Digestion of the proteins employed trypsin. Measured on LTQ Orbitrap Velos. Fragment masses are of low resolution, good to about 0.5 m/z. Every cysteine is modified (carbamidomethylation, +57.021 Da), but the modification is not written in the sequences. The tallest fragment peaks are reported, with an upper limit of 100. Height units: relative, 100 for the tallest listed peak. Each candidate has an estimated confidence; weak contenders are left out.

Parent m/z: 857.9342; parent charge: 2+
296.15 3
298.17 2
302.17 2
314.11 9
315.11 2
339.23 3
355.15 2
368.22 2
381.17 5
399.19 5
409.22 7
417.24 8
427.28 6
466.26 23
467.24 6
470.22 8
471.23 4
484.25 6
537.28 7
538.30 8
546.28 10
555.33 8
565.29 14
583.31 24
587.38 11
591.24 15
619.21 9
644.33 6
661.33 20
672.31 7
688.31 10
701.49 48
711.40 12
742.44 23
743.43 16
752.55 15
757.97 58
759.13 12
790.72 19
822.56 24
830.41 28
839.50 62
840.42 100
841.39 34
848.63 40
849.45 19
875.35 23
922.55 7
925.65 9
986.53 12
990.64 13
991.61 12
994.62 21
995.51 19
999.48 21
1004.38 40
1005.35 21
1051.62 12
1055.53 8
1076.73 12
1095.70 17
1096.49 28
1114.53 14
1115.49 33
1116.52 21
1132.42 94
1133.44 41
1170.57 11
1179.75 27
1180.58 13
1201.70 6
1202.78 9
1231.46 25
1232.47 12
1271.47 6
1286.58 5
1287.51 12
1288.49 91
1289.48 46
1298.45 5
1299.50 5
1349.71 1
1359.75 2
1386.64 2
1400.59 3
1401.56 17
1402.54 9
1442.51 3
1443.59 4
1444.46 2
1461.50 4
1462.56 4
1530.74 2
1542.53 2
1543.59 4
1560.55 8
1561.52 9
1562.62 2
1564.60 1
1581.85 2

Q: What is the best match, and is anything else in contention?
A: EALLGVQEDVDEYVK[Label:13C(6)15N(2)]
Posterior probability: 0.99

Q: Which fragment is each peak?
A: {"296.15": "b3-H2O", "314.11": "b3", "409.22": "b4-H2O", "417.24": "y3", "427.28": "b4", "466.26": "b5-H2O", "467.24": "b5-H2O isotope", "484.25": "b5", "546.28": "y4", "555.33": "a6", "565.29": "b6-H2O", "583.31": "b6", "661.33": "y5", "701.49": "y12++", "711.40": "b7", "757.97": "y13++", "840.42": "b8", "841.39": "b8 isotope", "848.63": "prec-H2O++", "875.35": "y7", "1004.38": "y8", "1005.35": "y8 isotope", "1132.42": "y9", "1133.44": "y9 isotope", "1231.46": "y10", "1232.47": "y10 isotope", "1271.47": "y11-NH3", "1288.49": "y11", "1289.48": "y11 isotope", "1298.45": "b12", "1299.50": "b12 isotope", "1401.56": "y12", "1402.54": "y12 isotope", "1443.59": "b13-H2O", "1444.46": "b13-H2O isotope", "1461.50": "b13", "1542.53": "b14-H2O", "1543.59": "b14-NH3", "1560.55": "b14", "1561.52": "b14 isotope"}

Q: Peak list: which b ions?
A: b3, b4, b5, b6, b7, b8, b12, b13 and b14.